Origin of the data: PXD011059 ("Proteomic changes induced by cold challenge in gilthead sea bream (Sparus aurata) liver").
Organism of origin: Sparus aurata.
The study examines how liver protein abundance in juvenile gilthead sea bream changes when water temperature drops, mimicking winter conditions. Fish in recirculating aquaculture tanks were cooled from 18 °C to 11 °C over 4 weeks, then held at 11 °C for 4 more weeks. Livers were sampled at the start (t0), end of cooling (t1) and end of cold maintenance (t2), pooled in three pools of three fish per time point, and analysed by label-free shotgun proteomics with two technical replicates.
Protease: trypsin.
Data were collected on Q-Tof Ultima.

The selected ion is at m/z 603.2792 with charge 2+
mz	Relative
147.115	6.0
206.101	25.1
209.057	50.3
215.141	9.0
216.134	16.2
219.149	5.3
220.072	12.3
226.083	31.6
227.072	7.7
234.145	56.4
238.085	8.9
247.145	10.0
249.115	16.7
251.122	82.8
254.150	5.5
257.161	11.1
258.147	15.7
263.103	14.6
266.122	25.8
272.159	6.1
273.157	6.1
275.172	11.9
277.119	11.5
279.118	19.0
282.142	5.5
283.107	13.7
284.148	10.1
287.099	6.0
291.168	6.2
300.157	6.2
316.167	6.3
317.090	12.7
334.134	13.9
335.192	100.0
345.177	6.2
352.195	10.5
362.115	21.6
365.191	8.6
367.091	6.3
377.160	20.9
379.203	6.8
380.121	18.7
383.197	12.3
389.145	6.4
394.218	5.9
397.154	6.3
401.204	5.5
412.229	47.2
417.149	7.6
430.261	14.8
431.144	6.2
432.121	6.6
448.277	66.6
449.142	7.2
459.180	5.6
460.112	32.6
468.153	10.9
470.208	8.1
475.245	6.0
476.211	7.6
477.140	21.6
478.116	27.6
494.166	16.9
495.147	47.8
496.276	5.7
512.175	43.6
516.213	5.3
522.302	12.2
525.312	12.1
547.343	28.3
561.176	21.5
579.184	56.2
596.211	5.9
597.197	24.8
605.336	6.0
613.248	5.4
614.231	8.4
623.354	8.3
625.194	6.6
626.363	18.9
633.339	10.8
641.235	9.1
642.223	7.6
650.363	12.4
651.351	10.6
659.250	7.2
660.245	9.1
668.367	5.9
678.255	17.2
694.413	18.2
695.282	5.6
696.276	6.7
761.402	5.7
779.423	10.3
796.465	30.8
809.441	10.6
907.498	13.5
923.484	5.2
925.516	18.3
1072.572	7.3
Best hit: (pyro)-QNGNDFVITSK, almost certain
PTMs: cyclisation to pyroglutamate on the N-terminus
Molecular formula: C52H80N14O19
Monoisotopic mass: 1204.5724 Da
Bond coverage: 9 of 10
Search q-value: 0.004
Neutral mass: 1204.544 Da
Order taken from the database: Q1-N2
What each peak is:
y1: 147.115
b2-NH3: 209.057
y2-H2O: 216.134
b2: 226.083
y2: 234.145
b3: 283.107
int GND: 287.099
y3: 335.192
b4-NH3: 380.121
b4: 397.154
y4-H2O: 430.261
y4: 448.277
int NDFV: 476.211
b5-H2O: 494.166
b5-NH3: 495.147
b5: 512.175
y5: 547.343
b6-H2O: 641.235
b6-NH3: 642.223
b6: 659.250
y6: 694.413
y7: 809.441
y8: 923.484